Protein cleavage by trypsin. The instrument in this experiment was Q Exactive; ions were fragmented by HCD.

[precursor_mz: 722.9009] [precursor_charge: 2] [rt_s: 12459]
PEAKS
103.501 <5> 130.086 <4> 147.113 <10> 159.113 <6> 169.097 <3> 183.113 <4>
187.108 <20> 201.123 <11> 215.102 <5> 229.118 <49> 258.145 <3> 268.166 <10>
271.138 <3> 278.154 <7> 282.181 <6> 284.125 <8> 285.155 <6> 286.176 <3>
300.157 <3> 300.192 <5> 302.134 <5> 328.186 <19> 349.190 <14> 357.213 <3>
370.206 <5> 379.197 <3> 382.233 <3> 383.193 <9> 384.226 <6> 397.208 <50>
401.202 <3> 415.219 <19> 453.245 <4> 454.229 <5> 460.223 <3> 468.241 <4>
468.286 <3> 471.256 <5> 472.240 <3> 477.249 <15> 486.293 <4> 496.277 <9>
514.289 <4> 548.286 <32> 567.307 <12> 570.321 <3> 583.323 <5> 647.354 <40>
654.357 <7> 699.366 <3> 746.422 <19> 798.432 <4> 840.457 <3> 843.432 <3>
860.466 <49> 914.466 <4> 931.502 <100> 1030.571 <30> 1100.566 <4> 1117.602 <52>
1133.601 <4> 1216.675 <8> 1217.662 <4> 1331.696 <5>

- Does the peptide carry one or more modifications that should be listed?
  The answer is no.

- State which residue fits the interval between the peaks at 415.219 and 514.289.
  The two peaks differ by 99.070; this matches valine (V), residue mass 99.068.

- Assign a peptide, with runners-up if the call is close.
  LDVSVANVVAQAMK (firm, 99%)

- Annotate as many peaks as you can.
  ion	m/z
y1-17	130.086
y1	147.113
int. VS-28	159.113
int. VS-18	169.097
int. VS	187.108
a2	201.123
int. DV	215.102
b2	229.118
int. SVA	258.145
int. VSV-18	268.166
int. AQA	271.138
y2	278.154
int. DVS-18	284.125
int. VAN	285.155
int. VSV	286.176
a3	300.192
int. DVS	302.134
b3	328.186
y3	349.190
int. VSVA	357.213
int. VAQA	370.206
int. VANV	384.226
b4-18	397.208
int. DVSV	401.202
b4	415.219
y4-17	460.223
y4	477.249
a5	486.293
b5-18	496.277
b5	514.289
y5	548.286
y6	647.354
b7	699.366
y7	746.422
b8	798.432
y8-17	843.432
y8	860.466
y9	931.502
y10	1030.571
y11	1117.602
y12	1216.675
y13	1331.696

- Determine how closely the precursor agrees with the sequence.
  Theoretical m/z = 722.8951, thus error = +8.1 ppm.

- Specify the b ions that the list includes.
  b2, b3, b4, b5, b7 and b8.

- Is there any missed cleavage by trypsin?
  Zero.

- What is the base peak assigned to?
  m/z 931.502 is due to y9, that is, the last 9 residues (ANVVAQAMK), charge 1+.